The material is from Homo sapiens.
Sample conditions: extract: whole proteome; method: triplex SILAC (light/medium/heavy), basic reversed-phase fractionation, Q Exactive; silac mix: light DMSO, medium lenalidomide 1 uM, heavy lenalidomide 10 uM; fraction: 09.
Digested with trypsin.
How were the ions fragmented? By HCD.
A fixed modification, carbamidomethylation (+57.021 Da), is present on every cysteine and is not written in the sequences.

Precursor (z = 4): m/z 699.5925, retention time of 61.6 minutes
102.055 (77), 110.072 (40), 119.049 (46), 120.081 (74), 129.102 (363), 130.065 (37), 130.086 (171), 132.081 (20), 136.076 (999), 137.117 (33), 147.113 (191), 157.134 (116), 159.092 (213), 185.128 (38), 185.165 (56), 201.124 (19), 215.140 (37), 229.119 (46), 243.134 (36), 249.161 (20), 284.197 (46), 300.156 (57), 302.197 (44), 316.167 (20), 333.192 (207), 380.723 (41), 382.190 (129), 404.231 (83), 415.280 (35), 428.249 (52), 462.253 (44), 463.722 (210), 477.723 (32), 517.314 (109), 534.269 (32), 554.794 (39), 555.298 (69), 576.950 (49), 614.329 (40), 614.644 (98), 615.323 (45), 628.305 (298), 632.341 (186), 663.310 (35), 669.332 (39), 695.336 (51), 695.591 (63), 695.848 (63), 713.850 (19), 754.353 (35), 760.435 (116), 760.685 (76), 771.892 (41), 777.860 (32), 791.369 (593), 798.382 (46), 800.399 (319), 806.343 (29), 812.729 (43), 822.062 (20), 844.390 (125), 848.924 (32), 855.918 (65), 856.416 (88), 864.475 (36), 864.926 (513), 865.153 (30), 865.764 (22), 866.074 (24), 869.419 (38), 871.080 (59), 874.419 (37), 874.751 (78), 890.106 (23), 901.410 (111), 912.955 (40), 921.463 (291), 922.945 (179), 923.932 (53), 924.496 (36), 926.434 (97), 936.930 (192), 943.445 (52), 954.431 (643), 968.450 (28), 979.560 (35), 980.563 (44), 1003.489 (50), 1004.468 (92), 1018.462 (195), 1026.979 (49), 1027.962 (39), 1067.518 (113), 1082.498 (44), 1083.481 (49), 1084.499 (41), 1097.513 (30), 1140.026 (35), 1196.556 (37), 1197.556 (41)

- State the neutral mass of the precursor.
  Subtract 1.00728 from the m/z and multiply the result by 4: 2794.341 Da.

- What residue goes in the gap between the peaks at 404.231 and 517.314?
  Observed difference: 113.083. Matching residue: leucine or isoleucine (L/I). Residue mass: 113.084.

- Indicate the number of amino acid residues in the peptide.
  The peptide has 23 residues.

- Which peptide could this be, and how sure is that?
  AIDRGDYYLEGYRDNAYKDLAWK
Match confidence: confident, 99%

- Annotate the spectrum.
  immonium Y 136.076 | b8 954.431 | b7 791.369 | y14^2 864.926 | y1-18 129.102 | y13^2 800.399 | b6 628.305 | y15^2 921.463 | immonium W 159.092 | y2 333.192 | b17^2 1018.462 | b16^2 936.930 | y1 147.113 | y5 632.341 | y1-17 130.086 | b14^2 844.390 | y6 760.435 | a2 157.134 | b9 1067.518 | b15^2 901.410 | y4 517.314 | y15^3 614.644 | a8 926.434 | y14-17^2 856.416 | y3 404.231 | immonium E 102.055 | y14-18^2 855.918 | prec-17^4 M+1 695.591 | y21^3 871.080 | b3 300.156 | KDLA internal 428.249 | prec-17^4 695.336 | y14^3 576.950 | ID internal 229.119 | y7^2 462.253 | y12^2 771.892 | b10 M+1 1197.556 | y6^2 380.723 | y15-17^2 912.955 | y5-18 614.329 | y9^2 554.794 | b2 185.128 | b10 1196.556 | LE-28 internal 215.140 | LE internal 243.134 | b19^2 1140.026 | b8^2 477.723 | y2-17 316.167 | ID-28 internal 201.124

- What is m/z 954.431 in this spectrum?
  The peak at m/z 954.431 belongs to b8, i.e. the first 8 residues (AIDRGDYY), charge 1+.

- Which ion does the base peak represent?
  That's immonium Y at m/z 136.076, in other words the immonium ion of tyrosine.

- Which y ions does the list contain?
  y1, y2, y3, y4, y5, y6, y7, y9, y12, y13, y14, y15 and y21.